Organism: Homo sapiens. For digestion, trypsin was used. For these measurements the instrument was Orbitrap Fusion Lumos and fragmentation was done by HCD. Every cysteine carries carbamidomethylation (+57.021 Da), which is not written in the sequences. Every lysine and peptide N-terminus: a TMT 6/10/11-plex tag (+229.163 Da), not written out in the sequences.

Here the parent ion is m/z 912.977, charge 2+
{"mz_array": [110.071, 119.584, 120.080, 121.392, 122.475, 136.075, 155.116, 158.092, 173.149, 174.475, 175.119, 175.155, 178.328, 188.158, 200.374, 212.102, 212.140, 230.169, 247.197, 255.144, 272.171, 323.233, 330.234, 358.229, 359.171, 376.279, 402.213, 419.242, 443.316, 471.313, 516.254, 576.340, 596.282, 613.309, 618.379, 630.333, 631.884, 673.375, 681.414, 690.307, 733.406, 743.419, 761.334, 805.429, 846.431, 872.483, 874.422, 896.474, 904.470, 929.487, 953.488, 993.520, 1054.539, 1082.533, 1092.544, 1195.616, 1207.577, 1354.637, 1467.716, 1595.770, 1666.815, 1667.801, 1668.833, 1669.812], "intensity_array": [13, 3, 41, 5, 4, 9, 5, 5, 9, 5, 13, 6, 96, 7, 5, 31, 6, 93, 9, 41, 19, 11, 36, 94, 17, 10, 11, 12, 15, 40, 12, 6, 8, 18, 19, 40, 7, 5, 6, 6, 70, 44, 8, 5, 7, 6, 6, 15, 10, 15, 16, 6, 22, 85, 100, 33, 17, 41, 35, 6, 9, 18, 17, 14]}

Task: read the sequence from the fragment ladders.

With a charge of 2+, the precursor at m/z 912.977 amounts to 1823.939 Da as a neutral molecule.

y series | from C-terminus | start H2O + H+ (19.018):
y1 175.119: +156.101 = R
y2 272.171: +97.052 = P
y3 419.242: +147.071 = F
y5 630.333: +211.091 = maybe N + P; order not shown
y6 743.419: +113.086 = L/I
y 929.487: +186.068 = maybe W, or A + D, or E + G; order not shown
y 1092.544: +163.057 = Y
y 1207.577: +115.033 = D
y 1354.637: +147.060 = F
y 1467.716: +113.079 = L/I
From the last y ion up to MH+: 357.23 = Q with the terminal +229.16

In the b series, reading runs from the N-terminus and begins at a proton (1.007):
b1 358.229: +357.222 = Q with the terminal +229.16
b2 471.313: +113.084 = L/I
b3 618.379: +147.066 = F
b4 733.406: +115.027 = D
b5 896.474: +163.068 = Y
b6 953.488: +57.014 = G
b7 1082.533: +129.045 = E
b8 1195.616: +113.083 = L/I

Reading, N- to C-terminus: QLFDYGEL[211.091 Da]FPR (unresolved stretches are given as masses). L is written for L/I.

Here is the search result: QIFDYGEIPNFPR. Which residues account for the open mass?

PN accounts for the 211.091 gap (calc. 211.096).
Peptide mass: 1823.941 Da (calculated).

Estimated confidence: 0.99
Peak annotations: 1092.54 is y9 | 358.23 is b1 | 230.17 is whole tag | 1082.53 is b7 | 733.41 is b4 | 743.42 is y6 | 120.08 is immonium F | 1354.64 is y11 | 255.14 is y2-NH3 | 630.33 is y5 | 471.31 is b2 | 330.23 is a1 | 1467.72 is y12 | 1195.62 is b8 | 212.10 is internal-PN | 1054.54 is a7 | 618.38 is b3 | 272.17 is y2 | 613.31 is y5-NH3 | 1207.58 is y10 | 359.17 is internal-PNF | 953.49 is b6 | 929.49 is y8 | 443.32 is a2 | 896.47 is b5 | 175.12 is y1 | 419.24 is y3 | 516.25 is y4-NH3 | 402.21 is y3-NH3 | 904.47 is p-NH3++ | 136.08 is immonium Y | 158.09 is y1-NH3